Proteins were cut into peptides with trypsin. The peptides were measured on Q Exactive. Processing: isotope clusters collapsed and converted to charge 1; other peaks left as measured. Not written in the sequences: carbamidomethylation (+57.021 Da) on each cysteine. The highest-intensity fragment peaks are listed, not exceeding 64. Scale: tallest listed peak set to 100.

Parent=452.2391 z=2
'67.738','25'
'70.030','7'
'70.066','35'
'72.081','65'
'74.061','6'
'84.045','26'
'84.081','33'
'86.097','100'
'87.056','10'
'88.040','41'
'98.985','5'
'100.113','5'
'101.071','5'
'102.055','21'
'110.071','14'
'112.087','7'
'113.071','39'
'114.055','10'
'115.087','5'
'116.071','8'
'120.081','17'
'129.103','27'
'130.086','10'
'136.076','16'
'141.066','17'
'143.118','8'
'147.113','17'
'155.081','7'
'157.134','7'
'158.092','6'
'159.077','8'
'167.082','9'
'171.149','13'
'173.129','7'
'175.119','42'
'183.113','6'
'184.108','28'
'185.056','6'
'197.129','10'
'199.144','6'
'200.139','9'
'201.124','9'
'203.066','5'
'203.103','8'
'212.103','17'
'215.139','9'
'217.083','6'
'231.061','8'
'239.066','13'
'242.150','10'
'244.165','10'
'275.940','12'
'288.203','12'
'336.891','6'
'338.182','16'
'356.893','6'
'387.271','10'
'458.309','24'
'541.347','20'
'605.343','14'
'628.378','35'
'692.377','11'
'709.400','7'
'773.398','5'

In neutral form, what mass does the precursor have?
Multiplying (m/z − 1.00728) by 2 gives a neutral mass of 902.464 Da.

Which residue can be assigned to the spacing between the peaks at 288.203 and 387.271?
The distance between the peaks is 99.068, which fits the residue mass of valine (V), 99.068.

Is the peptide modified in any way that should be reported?
Yes, it bears an acetaldehyde adduct on the N-terminus and oxidation on M4.

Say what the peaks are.
- 175.119: y1
- 288.203: y2
- 387.271: y3
- 458.309: y4
- 605.343: y5
- 692.377: y6
- 141.066: b1
- 212.103: b2
- 158.092: y1-NH3
- 541.347: y5-CH4SO
- 628.378: y6-CH4SO
- 338.182: y6-NH3 2+
- 113.071: a1
- 184.108: a2
- 72.081: imm(V)
- 86.097: imm(L/I)
- 87.056: imm(N)
- 112.087: imm(R-NH3)

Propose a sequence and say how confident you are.
(+26)-NASM(ox)AVLR
Match probability: 0.85

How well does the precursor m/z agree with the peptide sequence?
Error -0.8 ppm vs. calculated m/z 452.2395.